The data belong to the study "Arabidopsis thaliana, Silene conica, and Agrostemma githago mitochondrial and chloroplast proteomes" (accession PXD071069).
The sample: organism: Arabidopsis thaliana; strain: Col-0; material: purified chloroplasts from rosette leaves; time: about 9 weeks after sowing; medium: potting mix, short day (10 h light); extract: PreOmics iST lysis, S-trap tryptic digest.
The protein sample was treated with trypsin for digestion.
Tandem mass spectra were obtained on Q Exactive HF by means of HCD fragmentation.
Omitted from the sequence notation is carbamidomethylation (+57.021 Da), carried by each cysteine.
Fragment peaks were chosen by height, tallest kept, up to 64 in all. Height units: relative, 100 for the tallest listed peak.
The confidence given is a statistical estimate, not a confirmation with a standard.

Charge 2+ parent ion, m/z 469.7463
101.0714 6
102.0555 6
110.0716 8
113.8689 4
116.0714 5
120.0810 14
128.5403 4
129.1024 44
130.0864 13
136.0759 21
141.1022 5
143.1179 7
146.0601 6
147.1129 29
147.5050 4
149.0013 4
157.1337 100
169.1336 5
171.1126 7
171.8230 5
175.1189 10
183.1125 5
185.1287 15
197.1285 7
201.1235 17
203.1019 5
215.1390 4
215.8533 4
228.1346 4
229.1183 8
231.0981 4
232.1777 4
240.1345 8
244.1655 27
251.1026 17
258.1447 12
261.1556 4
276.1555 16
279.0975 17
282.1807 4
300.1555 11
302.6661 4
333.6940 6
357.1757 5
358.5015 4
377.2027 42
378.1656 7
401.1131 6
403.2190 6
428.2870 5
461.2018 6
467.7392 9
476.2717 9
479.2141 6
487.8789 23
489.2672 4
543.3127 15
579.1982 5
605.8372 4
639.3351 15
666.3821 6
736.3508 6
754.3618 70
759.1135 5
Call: ALDYVTEK
Confidence: 0.99
Modified residues: none
Chemical formula: C42H67N9O15
Precursor mass error: +2.5 ppm
Bond coverage: 6 of 7
Order not shown by the fragments: A1-L2
Interpreted peaks:
101.0714 6 ?
102.0555 6 E immonium
110.0716 8 ?
113.8689 4 ?
116.0714 5 ?
120.0810 14 ?
128.5403 4 ?
129.1024 44 y1-18
130.0864 13 y1-17
136.0759 21 Y immonium
141.1022 5 ?
143.1179 7 ?
146.0601 6 ?
147.1129 29 y1
147.5050 4 ?
149.0013 4 ?
157.1337 100 a2
169.1336 5 ?
171.1126 7 ?
171.8230 5 ?
175.1189 10 ?
183.1125 5 int VT-18
185.1287 15 b2
197.1285 7 ?
201.1235 17 int VT
203.1019 5 int TE-28
215.1390 4 ?
215.8533 4 ?
228.1346 4 ?
229.1183 8 int LD
231.0981 4 int TE
232.1777 4 ?
240.1345 8 ?
244.1655 27 ?
251.1026 17 int DY-28
258.1447 12 y2-18
261.1556 4 ?
276.1555 16 y2
279.0975 17 int DY
282.1807 4 ?
300.1555 11 b3
302.6661 4 ?
333.6940 6 ?
357.1757 5 ?
358.5015 4 ?
377.2027 42 y3
378.1656 7 int DYV
401.1131 6 ?
403.2190 6 ?
428.2870 5 ?
461.2018 6 ?
467.7392 9 ?
476.2717 9 y4
479.2141 6 int DYVT
487.8789 23 ?
489.2672 4 ?
543.3127 15 ?
579.1982 5 ?
605.8372 4 ?
639.3351 15 y5
666.3821 6 ?
736.3508 6 y6-18
754.3618 70 y6
759.1135 5 ?